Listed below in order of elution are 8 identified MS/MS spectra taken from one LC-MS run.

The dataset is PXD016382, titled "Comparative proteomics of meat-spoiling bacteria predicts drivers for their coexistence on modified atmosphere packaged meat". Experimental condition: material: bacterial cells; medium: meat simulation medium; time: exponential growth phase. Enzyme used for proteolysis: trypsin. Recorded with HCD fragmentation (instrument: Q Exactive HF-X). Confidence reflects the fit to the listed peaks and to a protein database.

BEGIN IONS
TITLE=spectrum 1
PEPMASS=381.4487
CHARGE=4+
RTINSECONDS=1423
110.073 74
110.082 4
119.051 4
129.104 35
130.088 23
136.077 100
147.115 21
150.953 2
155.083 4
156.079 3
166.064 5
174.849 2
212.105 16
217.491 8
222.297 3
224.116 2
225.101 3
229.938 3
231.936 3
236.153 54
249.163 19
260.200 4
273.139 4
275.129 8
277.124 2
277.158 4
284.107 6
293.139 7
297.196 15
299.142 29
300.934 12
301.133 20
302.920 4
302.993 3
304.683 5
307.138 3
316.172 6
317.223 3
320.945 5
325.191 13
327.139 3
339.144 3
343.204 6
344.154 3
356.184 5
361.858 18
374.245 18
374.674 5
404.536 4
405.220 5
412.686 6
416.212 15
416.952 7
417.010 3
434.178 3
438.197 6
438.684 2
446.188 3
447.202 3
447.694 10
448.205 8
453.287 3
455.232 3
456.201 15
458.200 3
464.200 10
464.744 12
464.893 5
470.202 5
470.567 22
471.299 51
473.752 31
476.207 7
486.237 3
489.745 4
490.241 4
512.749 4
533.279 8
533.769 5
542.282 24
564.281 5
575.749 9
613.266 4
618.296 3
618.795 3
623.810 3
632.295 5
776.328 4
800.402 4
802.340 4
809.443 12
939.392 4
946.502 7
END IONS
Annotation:
- 147.115: y1 +K
- 260.200: y2 +L
- 317.223: y3 +G
- 374.245: y4 +G
- 471.299: y5 +P
- 236.153: y5^2
- 304.683: y6^2 +H
- 809.443: y8 +SN
- 405.220: y8^2
- 946.502: y9 +H
- 473.752: y9^2
- 316.172: y9^3
- 542.282: y10^2 +H
- 361.858: y10^3
- 623.810: y11^2 +Y
- 416.212: y11^3
- 470.567: y12^3 +Y
- 277.158: b2 +IY
- 632.295: b11^2
- 129.104: y1-H2O
- 130.088: y1-NH3
- 464.744: y9-H2O^2
- 533.279: y10-H2O^2
- 533.769: y10-NH3^2
- 249.163: a2
- 155.083: int PG
- 212.105: int PGG
- 225.101: int HS
- 273.139: int YH-CO
- 275.129: int HH
- 299.142: int YY-CO
- 301.133: int YH
- 325.191: int PGGL
- 327.139: int YY
- 339.144: int HSN
- 438.197: int YHH
- 464.200: int YYH
- 476.207: int HHSN
- 110.073: immonium H
- 136.077: immonium Y
Proposed sequence: IYYHHSNHPGGLK
Estimated confidence: 0.99
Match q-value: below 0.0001

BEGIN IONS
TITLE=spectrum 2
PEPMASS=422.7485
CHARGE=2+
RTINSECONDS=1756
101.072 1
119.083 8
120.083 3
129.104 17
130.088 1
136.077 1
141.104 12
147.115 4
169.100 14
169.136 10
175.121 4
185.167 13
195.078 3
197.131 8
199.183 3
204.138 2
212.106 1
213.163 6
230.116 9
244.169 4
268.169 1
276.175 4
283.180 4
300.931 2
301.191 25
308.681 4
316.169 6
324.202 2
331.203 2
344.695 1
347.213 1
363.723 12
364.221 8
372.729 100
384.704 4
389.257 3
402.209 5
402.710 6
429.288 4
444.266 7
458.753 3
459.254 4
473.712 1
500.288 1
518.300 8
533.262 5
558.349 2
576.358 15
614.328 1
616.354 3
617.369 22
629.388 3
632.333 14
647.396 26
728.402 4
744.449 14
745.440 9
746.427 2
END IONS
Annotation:
- 147.115: y1 +K
- 244.169: y2 +P
- 331.203: y3 +S
- 533.262: y5 +SD
- 632.333: y6 +V
- 213.163: b2 +VL
- 129.104: y1-H2O
- 130.088: y1-NH3
- 614.328: y6-H2O
- 185.167: a2
Proposed sequence: VLVSDSPK
Estimated confidence: 0.90
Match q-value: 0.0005
Likely also present: VPAFKPGK (2+), giving b2 197.131, y2 204.138, b3 268.169, y3 301.191, y4 429.288, y5 576.358, y6 647.396, y7 744.449

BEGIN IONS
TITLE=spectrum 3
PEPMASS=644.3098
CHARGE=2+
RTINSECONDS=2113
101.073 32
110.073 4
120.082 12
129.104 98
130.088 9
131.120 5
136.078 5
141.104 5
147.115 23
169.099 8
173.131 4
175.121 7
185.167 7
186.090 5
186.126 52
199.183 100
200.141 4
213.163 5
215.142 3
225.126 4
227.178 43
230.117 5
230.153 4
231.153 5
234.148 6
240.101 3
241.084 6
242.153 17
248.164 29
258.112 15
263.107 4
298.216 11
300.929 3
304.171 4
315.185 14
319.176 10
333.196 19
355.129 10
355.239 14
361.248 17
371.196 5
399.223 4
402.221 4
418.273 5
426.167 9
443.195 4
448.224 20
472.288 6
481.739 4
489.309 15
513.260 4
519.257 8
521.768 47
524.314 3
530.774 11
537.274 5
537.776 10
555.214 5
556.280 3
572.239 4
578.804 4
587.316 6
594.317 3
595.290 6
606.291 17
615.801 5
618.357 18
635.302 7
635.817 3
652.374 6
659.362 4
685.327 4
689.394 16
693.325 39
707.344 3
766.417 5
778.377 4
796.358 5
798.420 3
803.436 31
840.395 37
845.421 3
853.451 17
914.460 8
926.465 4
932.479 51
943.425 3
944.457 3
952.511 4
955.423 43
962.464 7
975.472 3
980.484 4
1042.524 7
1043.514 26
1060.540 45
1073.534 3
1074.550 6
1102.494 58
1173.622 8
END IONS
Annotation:
- 175.121: y1 +R
- 319.176: y3 +SG
- 519.257: y5 +AE
- 606.291: y6 +S
- 693.325: y7 +S
- 955.423: y9 +DF
- 1102.494: y10 +F
- 615.801: y11^2 +K
- 186.126: b2 +GK
- 333.196: b3 +F
- 448.224: b4 +D
- 595.290: b5 +F
- 840.395: b8 +SSA
- 169.099: b2-NH3
- 315.185: b3-H2O
- 635.302: precursor-H2O^2
- 120.082: immonium F
Proposed sequence: GKFDFSSAESGR
Estimated confidence: 0.99
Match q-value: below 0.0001
Likely also present: ILQENAEQITK (2+), giving y1 147.115, b2 227.178, y2 248.164, b3 355.239, y3 361.248, y4 489.309, y5 618.357, y6 689.394, y7 803.436, b8 926.465, y8 932.479, y9 1060.540, y10 1173.622

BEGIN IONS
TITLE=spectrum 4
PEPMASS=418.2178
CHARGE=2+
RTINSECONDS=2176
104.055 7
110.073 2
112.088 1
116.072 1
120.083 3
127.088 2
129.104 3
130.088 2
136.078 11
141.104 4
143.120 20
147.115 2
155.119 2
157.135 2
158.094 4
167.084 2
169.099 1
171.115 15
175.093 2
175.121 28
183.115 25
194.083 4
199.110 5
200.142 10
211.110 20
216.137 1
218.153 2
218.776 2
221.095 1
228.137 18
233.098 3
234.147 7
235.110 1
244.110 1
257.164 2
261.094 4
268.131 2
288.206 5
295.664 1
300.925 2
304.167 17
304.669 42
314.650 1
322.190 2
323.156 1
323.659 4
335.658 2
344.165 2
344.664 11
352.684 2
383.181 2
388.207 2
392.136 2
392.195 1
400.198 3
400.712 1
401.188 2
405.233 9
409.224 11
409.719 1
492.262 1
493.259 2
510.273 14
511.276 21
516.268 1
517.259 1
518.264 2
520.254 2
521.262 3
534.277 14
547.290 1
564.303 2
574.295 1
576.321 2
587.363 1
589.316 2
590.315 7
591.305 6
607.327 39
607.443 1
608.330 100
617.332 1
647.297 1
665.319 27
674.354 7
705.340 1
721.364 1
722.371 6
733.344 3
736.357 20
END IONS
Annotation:
- 175.121: y1 +R
- 405.233: y3 +MV
- 534.277: y4 +E
- 665.319: y5 +M
- 736.357: y6 +A
- 171.115: b2 +VA
- 158.094: y1-NH3
- 257.164: y2-NH3
- 388.207: y3-NH3
- 516.268: y4-H2O
- 143.120: a2
- 392.136: int MEM
- 104.055: immonium M
- 112.088: immonium R-NH3
Proposed sequence: VAMEMVR
Estimated confidence: 0.99
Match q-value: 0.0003

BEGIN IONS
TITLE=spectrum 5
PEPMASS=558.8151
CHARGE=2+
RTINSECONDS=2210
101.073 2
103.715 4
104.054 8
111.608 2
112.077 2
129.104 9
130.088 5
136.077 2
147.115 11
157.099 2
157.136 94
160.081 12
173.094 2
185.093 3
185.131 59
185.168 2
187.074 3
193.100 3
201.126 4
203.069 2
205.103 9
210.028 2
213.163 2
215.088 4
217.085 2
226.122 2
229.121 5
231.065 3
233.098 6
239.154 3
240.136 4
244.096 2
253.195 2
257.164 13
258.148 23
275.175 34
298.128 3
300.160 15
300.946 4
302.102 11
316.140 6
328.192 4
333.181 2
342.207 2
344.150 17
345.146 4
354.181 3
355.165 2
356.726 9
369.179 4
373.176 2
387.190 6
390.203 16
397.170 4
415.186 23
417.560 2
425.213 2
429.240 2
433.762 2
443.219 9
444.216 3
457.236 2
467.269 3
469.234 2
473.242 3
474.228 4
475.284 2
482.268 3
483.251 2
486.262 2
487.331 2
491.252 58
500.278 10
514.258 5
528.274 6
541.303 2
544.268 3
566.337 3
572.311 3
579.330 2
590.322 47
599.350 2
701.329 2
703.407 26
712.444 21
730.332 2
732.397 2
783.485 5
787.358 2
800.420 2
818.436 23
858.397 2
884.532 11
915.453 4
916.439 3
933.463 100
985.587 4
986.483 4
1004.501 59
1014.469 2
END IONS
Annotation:
- 147.115: y1 +K
- 487.331: y4 +QLV
- 712.444: y6 +PQ
- 356.726: y6^2
- 783.485: y7 +A
- 884.532: y8 +T
- 985.587: y9 +T
- 233.098: b2 +MT
- 129.104: y1-H2O
- 130.088: y1-NH3
- 433.762: y8-H2O^2
- 215.088: b2-H2O
- 316.140: b3-H2O
- 205.103: a2
- 101.073: immonium Q
- 104.054: immonium M
Proposed sequence: MTTAPQQLVK
Estimated confidence: 0.90
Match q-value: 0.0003
Likely also present: LADDLVTDQK (2+), giving b2 185.131, y2 275.175, b3 300.160, y3 390.203, b4 415.186, y4 491.252, b5 528.274, y5 590.322, y6 703.407, y7 818.436, y8 933.463, y9 1004.501

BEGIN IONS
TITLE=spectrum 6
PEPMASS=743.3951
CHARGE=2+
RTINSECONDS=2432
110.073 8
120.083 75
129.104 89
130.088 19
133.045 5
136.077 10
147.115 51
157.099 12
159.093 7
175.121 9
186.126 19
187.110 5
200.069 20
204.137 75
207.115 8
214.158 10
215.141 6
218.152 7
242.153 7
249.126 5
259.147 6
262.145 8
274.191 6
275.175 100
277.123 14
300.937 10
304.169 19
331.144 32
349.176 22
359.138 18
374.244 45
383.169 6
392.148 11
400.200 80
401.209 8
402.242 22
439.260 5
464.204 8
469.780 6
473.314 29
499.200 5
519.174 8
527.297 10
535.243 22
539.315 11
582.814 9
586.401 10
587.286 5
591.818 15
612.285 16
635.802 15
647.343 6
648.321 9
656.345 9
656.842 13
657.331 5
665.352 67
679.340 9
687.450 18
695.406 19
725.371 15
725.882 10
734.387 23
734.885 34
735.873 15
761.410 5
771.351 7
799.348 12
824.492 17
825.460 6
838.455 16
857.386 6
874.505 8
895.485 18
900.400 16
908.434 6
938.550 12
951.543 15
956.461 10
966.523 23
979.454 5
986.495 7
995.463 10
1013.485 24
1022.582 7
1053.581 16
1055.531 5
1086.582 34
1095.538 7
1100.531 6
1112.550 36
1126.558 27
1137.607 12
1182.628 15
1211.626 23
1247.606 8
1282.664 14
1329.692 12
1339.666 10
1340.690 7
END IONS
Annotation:
- 147.115: y1 +K
- 204.137: y2 +G
- 275.175: y3 +A
- 374.244: y4 +V
- 473.314: y5 +V
- 586.401: y6 +I
- 687.450: y7 +T
- 938.550: y9 +NH
- 469.780: y9^2
- 1053.581: y10 +D
- 527.297: y10^2
- 1182.628: y11 +E
- 591.818: y11^2
- 1329.692: y12 +F
- 665.352: y12^2
- 157.099: b2 +GV
- 304.169: b3 +F
- 799.348: b7
- 900.400: b8 +T
- 1013.485: b9 +I
- 1112.550: b10 +V
- 1211.626: b11 +V
- 1282.664: b12 +A
- 130.088: y1-NH3
- 186.126: y2-H2O
- 187.110: y2-NH3
- 582.814: y11-H2O^2
- 656.345: y12-H2O^2
- 656.842: y12-NH3^2
- 995.463: b9-H2O
- 129.104: a2
- 771.351: a7
- 734.387: precursor-H2O^2
- 734.885: precursor-NH3^2
- 215.141: int TI
- 249.126: int FE-CO
- 277.123: int FE
- 392.148: int FED
- 110.073: immonium H
- 120.083: immonium F
Proposed sequence: GVFEDNHTIVVAGK
Estimated confidence: 0.99
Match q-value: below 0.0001

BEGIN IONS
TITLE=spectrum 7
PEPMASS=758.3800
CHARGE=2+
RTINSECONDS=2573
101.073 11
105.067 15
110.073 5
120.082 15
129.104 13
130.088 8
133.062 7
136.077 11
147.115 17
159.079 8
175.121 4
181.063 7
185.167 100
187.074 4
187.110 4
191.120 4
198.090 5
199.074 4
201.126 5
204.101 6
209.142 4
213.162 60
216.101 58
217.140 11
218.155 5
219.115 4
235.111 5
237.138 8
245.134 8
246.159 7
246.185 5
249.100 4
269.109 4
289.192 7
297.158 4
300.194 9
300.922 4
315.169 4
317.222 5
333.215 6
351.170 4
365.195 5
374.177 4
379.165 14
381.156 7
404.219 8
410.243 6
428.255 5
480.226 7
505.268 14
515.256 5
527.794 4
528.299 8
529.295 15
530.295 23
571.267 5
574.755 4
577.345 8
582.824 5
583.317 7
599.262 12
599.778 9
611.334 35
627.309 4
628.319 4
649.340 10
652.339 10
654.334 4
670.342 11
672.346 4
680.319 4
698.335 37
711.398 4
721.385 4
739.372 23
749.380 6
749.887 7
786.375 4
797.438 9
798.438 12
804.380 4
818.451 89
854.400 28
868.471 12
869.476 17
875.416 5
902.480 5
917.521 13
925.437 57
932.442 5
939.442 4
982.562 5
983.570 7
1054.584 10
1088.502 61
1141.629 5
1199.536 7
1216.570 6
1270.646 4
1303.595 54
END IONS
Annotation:
- 147.115: y1 +K
- 218.155: y2 +A
- 289.192: y3 +A
- 404.219: y4 +D
- 505.268: y5 +T
- 652.339: y6 +F
- 739.372: y7 +S
- 854.400: y8 +D
- 925.437: y9 +A
- 1088.502: y10 +Y
- 1216.570: y11 +Q
- 1303.595: y12 +S
- 213.162: b2 +IV
- 300.194: b3 +S
- 428.255: b4 +Q
- 129.104: y1-H2O
- 130.088: y1-NH3
- 201.126: y2-NH3
- 1199.536: y11-NH3
- 599.778: y11-H2O^2
- 410.243: b4-H2O
- 185.167: a2
- 749.380: precursor-H2O^2
- 159.079: int AD-CO
- 187.074: int AD
- 187.110: int VS
- 198.090: int SQ-H2O
- 216.101: int SQ
- 235.111: int YA
- 297.158: int VSQ-H2O
- 315.169: int VSQ
- 379.165: int SQY
- 101.073: immonium Q
- 120.082: immonium F
- 136.077: immonium Y
- 749.887: precursor-H2O^2+i
Proposed sequence: IVSQYADSFTDAAK
Estimated confidence: 0.99
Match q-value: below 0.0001
Likely also present: MLEGTIASVPPQGGR (2+), giving y1 175.121, b2 245.134, b3 374.177, y6 611.334, y8 797.438, y9 868.471, b9 902.480

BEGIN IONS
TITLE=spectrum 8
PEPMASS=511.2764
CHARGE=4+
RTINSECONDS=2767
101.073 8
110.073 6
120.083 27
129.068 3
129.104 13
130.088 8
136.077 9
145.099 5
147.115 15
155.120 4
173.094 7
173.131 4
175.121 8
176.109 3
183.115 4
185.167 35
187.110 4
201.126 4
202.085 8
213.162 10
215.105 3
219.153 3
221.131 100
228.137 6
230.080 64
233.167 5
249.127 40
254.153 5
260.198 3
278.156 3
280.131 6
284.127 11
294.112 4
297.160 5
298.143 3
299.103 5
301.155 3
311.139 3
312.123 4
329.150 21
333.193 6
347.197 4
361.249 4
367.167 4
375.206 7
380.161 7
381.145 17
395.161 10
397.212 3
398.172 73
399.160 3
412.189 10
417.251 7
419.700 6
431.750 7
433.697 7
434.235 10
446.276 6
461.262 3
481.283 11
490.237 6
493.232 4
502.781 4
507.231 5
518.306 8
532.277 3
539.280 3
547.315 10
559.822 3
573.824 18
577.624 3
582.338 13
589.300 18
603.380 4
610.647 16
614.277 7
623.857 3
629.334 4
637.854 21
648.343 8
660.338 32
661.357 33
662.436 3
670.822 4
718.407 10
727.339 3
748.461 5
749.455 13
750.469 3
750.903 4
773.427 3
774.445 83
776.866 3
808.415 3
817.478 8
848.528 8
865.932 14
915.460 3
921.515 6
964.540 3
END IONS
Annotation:
- 147.115: y1 +K
- 260.198: y2 +I
- 361.249: y3 +T
- 603.380: y5 +IE
- 718.407: y6 +D
- 817.478: y7 +V
- 964.540: y8 +F
- 750.903: y12^2
- 808.415: y13^2 +D
- 539.280: y13^3
- 865.932: y14^2 +D
- 577.624: y14^3
- 915.460: y15^2 +V
- 610.647: y15^3
- 648.343: y16^3 +L
- 213.162: b2 +VL
- 129.104: y1-H2O
- 130.088: y1-NH3
- 185.167: a2
- 110.073: immonium H
- 120.083: immonium F
Proposed sequence: VLVDDNREHFVDIETIK
Estimated confidence: 0.99
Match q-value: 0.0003